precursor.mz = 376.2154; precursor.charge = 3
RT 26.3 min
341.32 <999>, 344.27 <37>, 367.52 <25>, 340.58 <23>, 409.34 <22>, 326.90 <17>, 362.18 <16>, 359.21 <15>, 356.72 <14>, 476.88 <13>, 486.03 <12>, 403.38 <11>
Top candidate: (+229.16)-RGAAYGFR
Conf.: 0.90
Competing matches: n/a
Formula: C48[13C]4H80N15[15N]O12
Error: -0.2 ppm
Bonds covered: 0 of 7
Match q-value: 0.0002
From protein: Formin-like protein 1 (Fmnl1, Q9JL26)
Position in protein: 848-855
Species: Mus musculus
Order not fixed by the main ion series: R1-R8
Peak annotations: no assignments

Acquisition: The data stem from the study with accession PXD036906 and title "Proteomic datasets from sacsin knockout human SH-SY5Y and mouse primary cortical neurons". The sample is from Mus musculus. The enzyme used for digestion was trypsin. Peptides were fragmented with CID. MS2 resolution: low (0.5 m/z tolerance).